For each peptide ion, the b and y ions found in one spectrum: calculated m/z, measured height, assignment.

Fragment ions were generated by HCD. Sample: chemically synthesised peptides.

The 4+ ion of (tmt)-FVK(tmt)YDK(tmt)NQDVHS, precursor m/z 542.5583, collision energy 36
243.11[9] "y2"
342.18[3] "y3"
377.24[1] "b1"
417.29[2] "b3^2"
490.31[3] "b6^3"
528.32[4] "b7^3"
556.33[5] "b5^2"
571.01[2] "b8^3"
609.35[100] "b9^3"
642.37[22] "b10^3"

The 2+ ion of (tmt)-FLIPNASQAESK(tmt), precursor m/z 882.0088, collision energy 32
376.28[9] "y1"
377.24[33] "b1"
463.31[19] "y2"
490.32[87] "b2"
580.81[7] "y9^2"
592.35[8] "y3"
603.41[100] "b3"
637.35[2] "y10^2"
663.39[10] "y4"
791.45[5] "y5"
814.50[3] "b5"
878.48[9] "y6"
885.54[3] "b6"
949.52[6] "y7"
972.57[2] "b7"
1063.56[4] "y8"
1100.63[2] "b8"
1160.61[86] "y9"
1171.67[1] "b9"
1273.69[9] "y10"
1300.71[2] "b10"
1386.78[5] "y11"

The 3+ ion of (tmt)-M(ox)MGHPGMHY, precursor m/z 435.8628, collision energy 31
182.08[30] "y1"
302.63[45] "y5^2"
319.14[52] "y2"
351.67[25] "b4^2"
371.16[3] "y6^2"
377.21[11] "b1"
400.19[4] "b5^2"
428.70[79] "b6^2"
450.18[6] "y3"
494.22[21] "b7^2"
507.20[28] "y4"
508.25[19] "b2"
562.75[4] "b8^2"
565.27[57] "b3"
604.25[100] "y5"
702.33[36] "b4"
856.40[3] "b6"
987.44[5] "b7"

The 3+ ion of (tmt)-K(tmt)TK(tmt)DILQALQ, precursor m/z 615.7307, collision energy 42
147.08[52] "y1"
260.16[13] "y2"
294.22[2] "b1^2"
523.37[1] "b3^2"
580.88[100] "b4^2"
587.43[5] "b1"
637.43[31] "b5^2"
688.48[1] "b2"
693.97[41] "b6^2"
758.00[46] "b7^2"
793.52[8] "b8^2"

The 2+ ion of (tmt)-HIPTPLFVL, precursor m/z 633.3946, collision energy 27
231.17[13] "y2"
339.71[4] "b4^2"
367.23[3] "b1"
378.24[3] "y3"
388.24[1] "b5^2"
444.78[89] "b6^2"
480.31[18] "b2"
518.31[100] "b7^2"
567.85[28] "b8^2"
588.38[6] "y5"
678.41[20] "b4"
786.48[2] "y7"
888.55[12] "b6"
1035.62[12] "b7"

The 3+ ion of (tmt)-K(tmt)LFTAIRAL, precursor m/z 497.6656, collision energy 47
132.10[23] "y1"
203.14[10] "y2"
294.22[33] "b1^2"
350.76[37] "b2^2"
359.24[17] "y3"
424.29[60] "b3^2"
472.32[9] "y4"
474.82[100] "b4^2"
510.34[60] "b5^2"
543.36[17] "y5"
566.88[10] "b6^2"
587.43[9] "b1"
644.41[17] "y6"
791.48[22] "y7"
847.58[2] "b3"
904.56[15] "y8"
948.63[5] "b4"
1019.67[4] "b5"

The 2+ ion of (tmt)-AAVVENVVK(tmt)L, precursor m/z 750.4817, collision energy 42
301.21[64] "b1"
372.24[100] "b2"
471.31[71] "b3"
489.36[37] "y2"
570.38[29] "b4"
588.43[20] "y3"
684.93[4] "b9^2"
687.50[6] "y4"
699.42[26] "b5"
801.54[8] "y5"
813.47[32] "b6"
912.54[17] "b7"
930.58[8] "y6"
1011.60[7] "b8"
1029.65[7] "y7"
1128.72[2] "y8"
1199.76[3] "y9"

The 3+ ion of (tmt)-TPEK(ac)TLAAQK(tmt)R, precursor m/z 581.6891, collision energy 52
175.12[61] "y1"
266.69[2] "y2^2"
331.22[100] "b1"
364.21[3] "b4^2"
401.76[4] "y5^2"
414.74[4] "b5^2"
458.30[4] "y6^2"
508.82[3] "y7^2"
532.38[3] "y2"
557.31[28] "b3"
593.88[3] "y8^2"
658.40[2] "y9^2"
660.44[3] "y3"
706.92[4] "y10^2"
727.42[12] "b4"
731.47[7] "y4"
802.51[11] "y5"
828.47[8] "b5"
915.59[5] "y6"
941.55[2] "b6"
1012.59[3] "b7"
1016.64[7] "y7"
1186.75[3] "y8"
1315.79[2] "y9"

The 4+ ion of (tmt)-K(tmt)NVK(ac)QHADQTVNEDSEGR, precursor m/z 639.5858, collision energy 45
175.12[26] "y1"
232.14[35] "y2"
294.22[5] "b1^2"
351.24[11] "b2^2"
361.18[6] "y3"
400.77[20] "b3^2"
412.59[31] "b6^3"
436.27[7] "b7^3"
448.22[59] "y4"
474.61[62] "b8^3"
485.83[91] "b4^2"
517.30[11] "b9^3"
549.86[100] "b5^2"
563.24[23] "y5"
587.43[4] "b1"
618.38[15] "b6^2"
653.90[5] "b7^2"
692.28[13] "y6"
701.47[6] "b2"
711.42[25] "b8^2"
800.54[5] "b3"
806.33[35] "y7"
905.40[14] "y8"
970.64[7] "b4"
1006.44[6] "y9"
1098.70[6] "b5"
1134.50[4] "y10"

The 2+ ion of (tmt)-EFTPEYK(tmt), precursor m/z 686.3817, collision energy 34
359.21[47] "b1"
376.28[22] "y1"
383.22[3] "y4^2"
506.28[39] "b2"
507.28[4] "y6^2"
539.34[31] "y2"
607.33[63] "b3"
668.38[6] "y3"
765.43[100] "y4"
833.42[19] "b5"
866.48[24] "y5"
996.49[10] "b6"
1013.55[29] "y6"

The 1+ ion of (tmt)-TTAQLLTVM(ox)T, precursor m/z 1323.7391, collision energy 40
267.10[2] "y2"
331.22[27] "b1"
432.27[37] "b2"
503.30[52] "b3"
631.36[100] "b4"
744.45[34] "b5"
857.53[11] "b6"
958.58[3] "b7"

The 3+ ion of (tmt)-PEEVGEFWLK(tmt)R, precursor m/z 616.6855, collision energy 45
175.12[100] "y1"
266.69[2] "y2^2"
323.23[3] "y3^2"
416.27[4] "y4^2"
456.27[33] "b2"
489.81[18] "y5^2"
532.38[8] "y2"
585.31[63] "b3"
632.37[7] "y8^2"
645.46[6] "y3"
684.38[26] "b4"
696.90[4] "y9^2"
741.40[43] "b5"
761.42[4] "y10^2"
831.54[7] "y4"
837.47[8] "b10^2"
870.44[63] "b6"
978.61[10] "y5"
1017.51[24] "b7"
1107.65[11] "y6"
1164.67[23] "y7"
1203.59[3] "b8"
1263.74[13] "y8"
1392.78[6] "y9"
1521.83[6] "y10"